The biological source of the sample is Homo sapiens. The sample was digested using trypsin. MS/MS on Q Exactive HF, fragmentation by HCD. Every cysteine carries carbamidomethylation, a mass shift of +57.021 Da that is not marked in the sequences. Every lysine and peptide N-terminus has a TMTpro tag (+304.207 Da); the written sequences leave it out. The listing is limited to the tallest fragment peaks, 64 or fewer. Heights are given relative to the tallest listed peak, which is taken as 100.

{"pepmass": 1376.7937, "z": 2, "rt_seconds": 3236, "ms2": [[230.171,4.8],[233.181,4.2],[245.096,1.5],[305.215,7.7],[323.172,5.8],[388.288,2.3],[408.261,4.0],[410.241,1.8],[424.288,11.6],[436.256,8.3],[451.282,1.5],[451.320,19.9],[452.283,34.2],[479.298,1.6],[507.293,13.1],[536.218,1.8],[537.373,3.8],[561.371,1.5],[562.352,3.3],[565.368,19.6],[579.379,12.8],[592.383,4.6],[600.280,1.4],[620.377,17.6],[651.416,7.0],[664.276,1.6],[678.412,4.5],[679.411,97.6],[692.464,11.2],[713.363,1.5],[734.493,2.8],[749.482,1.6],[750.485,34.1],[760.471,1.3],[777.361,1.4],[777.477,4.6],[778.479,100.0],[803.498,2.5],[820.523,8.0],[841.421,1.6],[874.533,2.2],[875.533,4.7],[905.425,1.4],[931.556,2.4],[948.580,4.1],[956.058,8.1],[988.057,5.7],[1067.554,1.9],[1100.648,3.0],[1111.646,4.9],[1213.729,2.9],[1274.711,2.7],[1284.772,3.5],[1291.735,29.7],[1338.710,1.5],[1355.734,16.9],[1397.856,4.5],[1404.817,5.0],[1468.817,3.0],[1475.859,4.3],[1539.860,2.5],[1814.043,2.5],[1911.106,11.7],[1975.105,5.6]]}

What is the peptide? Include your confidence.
{"FINVPPQIALPM[+15.9949]YQQLQK": "99%"}

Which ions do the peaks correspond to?
- 245.096: internal PM[+15.9949]
- 305.215: tag ion
- 323.172: internal PPQ
- 410.241: internal PQIA
- 424.288: a1
- 436.256: internal PPQI
- 451.320: y1
- 452.283: b1
- 507.293: internal PPQIA
- 536.218: internal PM[+15.9949]YQ
- 537.373: a2
- 561.371: y2-H2O
- 562.352: y2-NH3
- 565.368: b2
- 579.379: y2
- 620.377: internal PPQIAL
- 651.416: a3
- 664.276: internal PM[+15.9949]YQQ
- 679.411: b3
- 692.464: y3
- 750.485: a4
- 760.471: b4-H2O
- 777.361: internal PM[+15.9949]YQQL
- 778.479: b4
- 803.498: y4-NH3
- 820.523: y4
- 875.533: b5
- 931.556: y5-NH3
- 948.580: y5
- 956.058: y14-CH4SO++
- 988.057: y14++
- 1100.648: b7
- 1111.646: y6
- 1213.729: b8
- 1284.772: b9
- 1291.735: y8-CH4SO
- 1338.710: y8-NH3
- 1355.734: y8
- 1397.856: b10
- 1404.817: y9-CH4SO
- 1468.817: y9
- 1475.859: y10-CH4SO
- 1539.860: y10
- 1814.043: y13-CH4SO
- 1911.106: y14-CH4SO
- 1975.105: y14

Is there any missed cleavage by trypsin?
No missed sites.

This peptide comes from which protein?
BRCA2 and CDKN1A-interacting protein (BCCIP, Q9P287), residues 184 to 201.

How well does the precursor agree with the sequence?
Calculation gives m/z 1376.7894, hence an error of +3.1 ppm.